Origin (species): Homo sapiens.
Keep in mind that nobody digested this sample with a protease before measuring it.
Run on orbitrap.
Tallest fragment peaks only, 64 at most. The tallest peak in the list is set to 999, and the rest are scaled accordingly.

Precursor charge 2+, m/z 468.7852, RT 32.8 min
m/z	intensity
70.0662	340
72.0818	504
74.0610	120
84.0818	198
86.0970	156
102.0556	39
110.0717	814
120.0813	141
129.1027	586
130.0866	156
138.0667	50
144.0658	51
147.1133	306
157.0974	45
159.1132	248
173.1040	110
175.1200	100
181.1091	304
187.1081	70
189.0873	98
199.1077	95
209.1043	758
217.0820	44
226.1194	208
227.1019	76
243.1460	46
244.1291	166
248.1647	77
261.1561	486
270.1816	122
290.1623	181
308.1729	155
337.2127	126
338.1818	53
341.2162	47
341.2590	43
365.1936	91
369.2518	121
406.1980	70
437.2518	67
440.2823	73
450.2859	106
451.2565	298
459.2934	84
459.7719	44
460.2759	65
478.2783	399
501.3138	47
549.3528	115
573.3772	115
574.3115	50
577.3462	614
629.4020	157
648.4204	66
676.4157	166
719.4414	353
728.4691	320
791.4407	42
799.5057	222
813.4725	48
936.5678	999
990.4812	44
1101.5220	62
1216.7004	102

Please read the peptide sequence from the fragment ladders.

For the precursor at m/z 468.7852 in charge state 2+, the neutral mass is 935.556 Da.

Start at 19.018 (water plus a proton) and follow the y series from the C-terminus:
y1 147.1133: +128.0955 = K
y2 261.1561: +114.0428 = N
y4 459.2934: +198.1373 = a mass that would fit V + V
y6 629.4020: +170.1086 = a gap that fits A + V, or G + L/I (order open)
y7 728.4691: +99.0671 = V
y8 799.5057: +71.0366 = A
Last y ion to MH+: 137.06 = H

b ions read from the N-terminal end; the starting point is a proton (1.007):
b2 209.1043: +208.0970 = a gap that fits A + H (order open)
b3 308.1729: +99.0686 = V
b4 365.1936: +57.0207 = G
b5 478.2783: +113.0847 = L/I
b6 577.3462: +99.0679 = V
b7 676.4157: +99.0695 = V
Last b -> MH+ - H2O (whole peptide): 242.14 = a gap that fits E + L/I, or K + N (order open)

The matched sequence, HAVGIVVNK, has a theoretical mass of 935.555 Da. The steps do not tell L from I, so the letters chosen there are not shown by the ladders.

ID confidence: very strong
Ion assignments: 147.11 is y1, 261.16 is y2, 459.29 is y4, 629.40 is y6, 728.47 is y7, 799.51 is y8, 209.10 is b2, 308.17 is b3, 365.19 is b4, 478.28 is b5, 577.35 is b6, 676.42 is b7, 129.10 is y1-H2O, 130.09 is y1-NH3, 243.15 is y2-H2O, 244.13 is y2-NH3, 290.16 is b3-H2O, 181.11 is a2, 450.29 is a5, 549.35 is a6, 648.42 is a7, 460.28 is p-NH3 2+, 936.57 is p, 157.10 is VG internal, 270.18 is VGI internal, 341.22 is AVGI internal, 369.25 is VGIV internal, 72.08 is imm V, 84.08 is imm K-NH3, 86.10 is imm L/I, 110.07 is imm H